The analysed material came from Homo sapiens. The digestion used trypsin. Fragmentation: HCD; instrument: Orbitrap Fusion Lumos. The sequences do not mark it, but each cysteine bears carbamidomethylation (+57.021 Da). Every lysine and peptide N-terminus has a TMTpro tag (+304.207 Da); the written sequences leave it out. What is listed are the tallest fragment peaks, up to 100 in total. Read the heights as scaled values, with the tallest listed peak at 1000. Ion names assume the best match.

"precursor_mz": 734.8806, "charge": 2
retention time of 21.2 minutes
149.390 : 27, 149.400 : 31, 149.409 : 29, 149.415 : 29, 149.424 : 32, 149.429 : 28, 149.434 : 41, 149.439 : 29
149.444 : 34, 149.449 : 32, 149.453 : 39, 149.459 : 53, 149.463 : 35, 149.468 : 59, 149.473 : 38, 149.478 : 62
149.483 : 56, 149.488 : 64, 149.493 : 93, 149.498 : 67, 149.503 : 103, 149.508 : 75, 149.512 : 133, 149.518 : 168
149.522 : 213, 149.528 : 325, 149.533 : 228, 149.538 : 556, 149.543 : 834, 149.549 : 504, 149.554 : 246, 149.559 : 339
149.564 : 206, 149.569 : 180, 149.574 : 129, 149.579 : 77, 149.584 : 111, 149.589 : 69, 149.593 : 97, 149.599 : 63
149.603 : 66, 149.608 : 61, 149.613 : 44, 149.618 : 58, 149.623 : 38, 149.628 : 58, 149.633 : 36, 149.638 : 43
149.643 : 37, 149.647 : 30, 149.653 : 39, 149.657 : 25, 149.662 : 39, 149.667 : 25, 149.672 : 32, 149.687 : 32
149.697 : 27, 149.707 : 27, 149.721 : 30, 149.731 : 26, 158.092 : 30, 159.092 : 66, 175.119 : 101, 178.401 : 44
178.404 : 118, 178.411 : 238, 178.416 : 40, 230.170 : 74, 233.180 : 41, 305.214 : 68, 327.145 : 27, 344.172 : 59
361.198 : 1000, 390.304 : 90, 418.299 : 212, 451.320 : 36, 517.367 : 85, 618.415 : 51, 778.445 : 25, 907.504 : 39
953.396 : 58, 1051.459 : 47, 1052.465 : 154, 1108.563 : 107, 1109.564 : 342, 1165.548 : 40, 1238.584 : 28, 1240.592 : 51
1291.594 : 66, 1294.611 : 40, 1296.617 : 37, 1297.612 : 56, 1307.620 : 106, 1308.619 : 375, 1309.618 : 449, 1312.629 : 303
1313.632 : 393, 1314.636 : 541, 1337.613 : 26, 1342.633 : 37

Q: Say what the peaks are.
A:
  175.12 y1+ +R
  361.20 y2+ +W
  1051.46 y8+
  418.30 b1+ +I
  517.37 b2+ +V
  618.42 b3+ +T
  778.45 b4+ +C
  1108.56 b7+ +QSD
  158.09 y1-NH3+
  344.17 y2-NH3+
  390.30 a1+
  159.09 Imm-W
  305.21 intact tag

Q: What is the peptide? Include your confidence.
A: IVTCQSDWR
Probability: 98%
Runners-up: n/a

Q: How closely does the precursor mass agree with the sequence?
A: Computed m/z 734.8805, giving +0.1 ppm error.

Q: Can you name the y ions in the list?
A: y1, y2 and y8.